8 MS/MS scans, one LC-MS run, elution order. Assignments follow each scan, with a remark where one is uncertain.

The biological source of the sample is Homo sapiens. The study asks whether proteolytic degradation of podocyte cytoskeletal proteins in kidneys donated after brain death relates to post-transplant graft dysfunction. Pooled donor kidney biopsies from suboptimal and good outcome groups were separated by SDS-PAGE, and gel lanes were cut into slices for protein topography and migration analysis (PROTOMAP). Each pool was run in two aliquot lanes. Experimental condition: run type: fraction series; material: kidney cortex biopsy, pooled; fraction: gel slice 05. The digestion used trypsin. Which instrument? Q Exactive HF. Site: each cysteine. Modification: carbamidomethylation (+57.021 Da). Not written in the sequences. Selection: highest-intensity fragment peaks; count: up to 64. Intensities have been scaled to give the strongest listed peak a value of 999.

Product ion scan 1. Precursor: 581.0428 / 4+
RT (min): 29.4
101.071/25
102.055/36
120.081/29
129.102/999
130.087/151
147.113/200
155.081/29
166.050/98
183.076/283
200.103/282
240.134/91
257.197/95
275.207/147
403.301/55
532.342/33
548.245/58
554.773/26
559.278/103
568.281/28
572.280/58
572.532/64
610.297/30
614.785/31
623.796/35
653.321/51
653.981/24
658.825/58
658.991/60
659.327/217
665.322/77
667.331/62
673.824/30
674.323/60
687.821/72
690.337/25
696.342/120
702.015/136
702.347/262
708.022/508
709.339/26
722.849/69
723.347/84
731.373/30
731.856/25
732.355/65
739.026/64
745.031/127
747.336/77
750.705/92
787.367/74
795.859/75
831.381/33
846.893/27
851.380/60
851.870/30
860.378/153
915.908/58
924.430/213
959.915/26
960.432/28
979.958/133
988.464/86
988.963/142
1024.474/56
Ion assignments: no assignments
Rank 1: unassigned

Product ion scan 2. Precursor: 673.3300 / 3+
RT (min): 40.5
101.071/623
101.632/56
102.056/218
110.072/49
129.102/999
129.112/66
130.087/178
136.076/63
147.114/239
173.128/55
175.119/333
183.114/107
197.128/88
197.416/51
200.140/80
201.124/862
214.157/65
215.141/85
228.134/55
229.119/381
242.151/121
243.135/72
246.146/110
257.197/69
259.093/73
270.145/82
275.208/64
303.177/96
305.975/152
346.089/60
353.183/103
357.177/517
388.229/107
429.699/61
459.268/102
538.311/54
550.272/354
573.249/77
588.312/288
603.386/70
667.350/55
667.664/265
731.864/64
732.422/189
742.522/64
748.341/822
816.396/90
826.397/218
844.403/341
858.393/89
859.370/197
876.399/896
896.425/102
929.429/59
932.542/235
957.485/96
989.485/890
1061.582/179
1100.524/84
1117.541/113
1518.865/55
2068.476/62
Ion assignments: no assignments
Rank 1: unidentified

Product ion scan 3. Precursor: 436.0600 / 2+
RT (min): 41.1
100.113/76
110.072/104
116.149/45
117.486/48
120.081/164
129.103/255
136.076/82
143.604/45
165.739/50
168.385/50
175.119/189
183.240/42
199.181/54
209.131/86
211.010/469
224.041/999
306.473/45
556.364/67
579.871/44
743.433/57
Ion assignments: no assignments
Rank 1: none found

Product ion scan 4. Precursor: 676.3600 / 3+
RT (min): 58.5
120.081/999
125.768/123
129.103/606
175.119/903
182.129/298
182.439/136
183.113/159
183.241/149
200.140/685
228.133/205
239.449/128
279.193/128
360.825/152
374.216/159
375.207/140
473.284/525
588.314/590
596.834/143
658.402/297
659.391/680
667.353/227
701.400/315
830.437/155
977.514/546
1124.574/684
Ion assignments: no assignments
Rank 1: none found

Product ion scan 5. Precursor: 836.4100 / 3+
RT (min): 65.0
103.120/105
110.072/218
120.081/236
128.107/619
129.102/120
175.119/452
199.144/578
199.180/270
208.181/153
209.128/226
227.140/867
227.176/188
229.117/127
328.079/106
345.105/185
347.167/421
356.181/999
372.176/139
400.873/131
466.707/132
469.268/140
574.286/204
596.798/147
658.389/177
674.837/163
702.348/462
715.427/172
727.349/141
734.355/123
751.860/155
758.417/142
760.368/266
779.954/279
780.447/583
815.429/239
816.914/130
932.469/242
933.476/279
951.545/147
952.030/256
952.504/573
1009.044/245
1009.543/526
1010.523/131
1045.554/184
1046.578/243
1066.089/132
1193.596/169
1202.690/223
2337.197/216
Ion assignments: no assignments
Rank 1: unknown

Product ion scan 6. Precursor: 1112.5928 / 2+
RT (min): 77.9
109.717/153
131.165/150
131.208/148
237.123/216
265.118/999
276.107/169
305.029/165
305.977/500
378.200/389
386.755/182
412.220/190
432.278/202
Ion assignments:
237.123 a2
265.118 b2
378.200 b3
432.278 y4
Rank 1: TYLVGNSLSLADLCVWATLK - low

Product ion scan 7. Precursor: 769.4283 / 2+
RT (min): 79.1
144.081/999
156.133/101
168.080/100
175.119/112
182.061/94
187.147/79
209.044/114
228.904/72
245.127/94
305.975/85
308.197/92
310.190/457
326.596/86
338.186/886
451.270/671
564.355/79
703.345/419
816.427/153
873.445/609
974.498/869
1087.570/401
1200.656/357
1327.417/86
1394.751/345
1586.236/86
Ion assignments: no assignments
Rank 1: unassigned

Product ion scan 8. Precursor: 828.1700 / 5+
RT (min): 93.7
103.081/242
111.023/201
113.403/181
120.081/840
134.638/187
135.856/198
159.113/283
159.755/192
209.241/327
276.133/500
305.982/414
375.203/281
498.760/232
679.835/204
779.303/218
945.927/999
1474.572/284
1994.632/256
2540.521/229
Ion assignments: no assignments
Rank 1: no reliable match